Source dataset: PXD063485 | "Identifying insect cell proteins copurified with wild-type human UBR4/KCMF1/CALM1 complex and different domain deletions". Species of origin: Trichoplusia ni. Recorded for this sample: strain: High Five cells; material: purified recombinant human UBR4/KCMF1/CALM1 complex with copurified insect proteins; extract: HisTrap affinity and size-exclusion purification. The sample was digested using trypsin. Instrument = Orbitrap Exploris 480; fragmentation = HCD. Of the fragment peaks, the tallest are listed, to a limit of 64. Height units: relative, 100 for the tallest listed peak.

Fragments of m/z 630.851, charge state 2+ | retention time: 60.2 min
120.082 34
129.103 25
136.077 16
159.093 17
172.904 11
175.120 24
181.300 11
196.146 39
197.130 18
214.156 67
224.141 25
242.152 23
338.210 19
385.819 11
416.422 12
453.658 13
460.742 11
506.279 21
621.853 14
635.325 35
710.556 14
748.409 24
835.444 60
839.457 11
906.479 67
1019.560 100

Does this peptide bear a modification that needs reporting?
No, none.

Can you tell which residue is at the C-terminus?
Arginine (R).

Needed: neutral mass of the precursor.
Multiplying (m/z − 1.00728) by 2 gives a neutral mass of 1259.687 Da.

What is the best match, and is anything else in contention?
QILASLESMLR (secure)

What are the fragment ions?
175.120 y1, 214.156 a2, 224.141 b2-H2O, 242.152 b2, 338.210 b3-NH3, 506.279 y4, 621.853 precursor-H2O 2+, 635.325 y5, 748.409 y6, 835.444 y7, 906.479 y8, 1019.560 y9

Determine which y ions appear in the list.
y1, y4, y5, y6, y7, y8 and y9.